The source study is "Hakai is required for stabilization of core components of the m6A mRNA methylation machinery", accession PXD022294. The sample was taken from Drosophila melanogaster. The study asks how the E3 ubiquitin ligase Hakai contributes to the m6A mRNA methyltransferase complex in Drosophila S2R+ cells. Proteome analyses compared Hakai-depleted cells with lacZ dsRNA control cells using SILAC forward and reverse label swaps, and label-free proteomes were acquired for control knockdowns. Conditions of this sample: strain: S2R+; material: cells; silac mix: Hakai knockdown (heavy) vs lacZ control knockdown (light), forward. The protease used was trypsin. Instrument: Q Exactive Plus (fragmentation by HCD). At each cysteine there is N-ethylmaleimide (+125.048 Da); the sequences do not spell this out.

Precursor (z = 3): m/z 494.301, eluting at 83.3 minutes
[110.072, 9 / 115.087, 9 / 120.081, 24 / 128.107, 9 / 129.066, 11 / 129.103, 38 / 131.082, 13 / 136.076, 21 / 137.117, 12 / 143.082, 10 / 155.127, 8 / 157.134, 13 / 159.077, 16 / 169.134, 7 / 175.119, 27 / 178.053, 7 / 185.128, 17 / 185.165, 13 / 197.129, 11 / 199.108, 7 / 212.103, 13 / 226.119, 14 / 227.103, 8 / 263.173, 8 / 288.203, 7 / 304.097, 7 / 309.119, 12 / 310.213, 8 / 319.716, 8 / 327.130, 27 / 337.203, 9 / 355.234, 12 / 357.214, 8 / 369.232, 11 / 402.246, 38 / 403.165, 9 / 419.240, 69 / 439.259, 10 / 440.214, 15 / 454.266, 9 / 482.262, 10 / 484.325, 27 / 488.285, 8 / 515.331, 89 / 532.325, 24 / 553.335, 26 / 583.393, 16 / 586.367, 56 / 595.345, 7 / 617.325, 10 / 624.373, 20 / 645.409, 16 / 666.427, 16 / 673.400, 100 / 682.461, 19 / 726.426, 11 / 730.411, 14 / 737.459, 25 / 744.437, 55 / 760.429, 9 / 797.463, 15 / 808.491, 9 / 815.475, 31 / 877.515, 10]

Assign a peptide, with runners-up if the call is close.
VKEPVLAASAINLR [very strong, 99%]

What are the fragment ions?
internal AA-CO (115.087), internal AS-CO (131.082), internal AA (143.082), internal LA-CO (157.134), internal AS (159.077), internal PV-CO (169.134), y(1) (175.119), internal LA (185.128), internal PV (197.129), internal EP-CO (199.108), internal EP (227.103), y(2) (288.203), internal PVL (310.213), y(6)(2+) (337.203), internal VLAA (355.234), b(3) (357.214), b(7)(2+) (369.232), y(3) (402.246), b(9)-H2O(2+) (439.259), b(4) (454.266), y(4) (515.331), b(5) (553.335), y(5) (586.367), y(6) (673.400), y(7)-H2O (726.426), b(7) (737.459), y(7) (744.437), y(8)-H2O (797.463), b(8) (808.491), y(8) (815.475), b(9)-H2O (877.515)